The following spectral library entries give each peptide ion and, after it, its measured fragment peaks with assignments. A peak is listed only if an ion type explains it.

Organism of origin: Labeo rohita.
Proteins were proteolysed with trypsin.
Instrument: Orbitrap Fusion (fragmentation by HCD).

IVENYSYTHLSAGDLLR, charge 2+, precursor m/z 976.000
110.071/8.3 [H immonium]
136.075/19.7 [Y immonium]
175.117/36.8 [y1]
185.163/44.3 [a2]
213.158/34.8 [b2]
226.081/15.3 [EN-H2O internal]
244.091/24.7 [EN internal]
342.201/14.0 [b3]
401.284/36.3 [y3]
407.153/14.2 [ENY internal]
456.247/14.1 [b4]
573.332/20.6 [y5]
619.304/19.7 [b5]
644.368/25.9 [y6]
666.843/22.2 [y12²⁺]
731.398/99.4 [y7]
805.395/48.3 [y14²⁺]
844.478/51.3 [y8]
860.916/28.4 [y15-H2O²⁺]
861.404/22.8 [y15-NH3²⁺]
869.912/51.0 [y15²⁺]
870.419/68.1 [y15²⁺+i]
919.447/27.9 [y16²⁺]
966.982/17.3 [precursor-H2O²⁺]
967.480/32.8 [precursor-NH3²⁺]
981.534/65.8 [y9]
1082.587/81.9 [y10]
1089.490/15.4 [b9-H2O]
1107.505/23.3 [b9]
1245.648/43.2 [y11]
1314.680/17.7 [y12-H2O]
1332.675/100.0 [y12]
1495.728/25.4 [y13]
1738.830/14.0 [y15]
ID confidence: very high, 99%

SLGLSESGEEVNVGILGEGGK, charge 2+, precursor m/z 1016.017
129.101/40.7 [y1-H2O]
173.127/45.2 [a2]
201.121/51.5 [b2]
258.142/88.1 [b3]
371.229/43.9 [b4]
447.217/87.2 [y5]
560.298/100.0 [y6]
569.283/51.5 [b6-H2O]
730.402/93.1 [y8]
943.508/90.1 [y10]
1042.579/46.6 [y11]
1357.679/68.2 [y14]
1444.717/77.1 [y15]
ID confidence: very high, 99%

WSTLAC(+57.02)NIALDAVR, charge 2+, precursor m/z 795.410
133.042/9.9 [C(cam) immonium]
159.090/73.3 [W immonium]
175.118/29.3 [y1]
187.143/20.2 [TL-CO internal]
215.137/12.9 [TL internal]
228.133/9.4 [NI internal]
256.106/15.4 [b2-H2O]
345.219/38.0 [y3]
357.154/53.0 [b3-H2O]
373.206/17.2 [STLA internal]
375.165/8.7 [b3]
460.248/24.3 [y4]
573.333/14.3 [y5]
644.366/51.5 [y6]
757.448/20.8 [y7]
786.394/12.4 [precursor-H2O²⁺]
871.495/32.3 [y8]
1031.521/85.7 [y9]
1085.513/9.5 [y10-NH3]
1102.557/100.0 [y10]
1215.629/29.1 [y11]
1316.680/19.2 [y12]
1317.687/24.5 [y12+i]
1403.728/17.0 [y13]
ID confidence: very high, 99%

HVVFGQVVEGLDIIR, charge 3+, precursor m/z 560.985
101.070/8.9 [Q immonium]
102.054/10.2 [E immonium]
110.070/11.7 [H immonium]
120.079/30.4 [F immonium]
175.117/20.6 [y1]
201.121/24.9 [VE-CO internal]
209.138/13.9 [a2]
229.116/17.3 [VE internal]
237.133/26.0 [b2]
336.201/16.0 [b3]
401.281/23.0 [y3]
483.267/19.0 [b4]
516.310/27.0 [y4]
540.290/16.1 [b5]
668.345/100.0 [b6]
686.413/91.5 [y6]
767.411/69.9 [b7]
797.445/16.3 [y7-H2O]
815.456/97.1 [y7]
914.522/35.4 [y8]
ID confidence: very high, 99%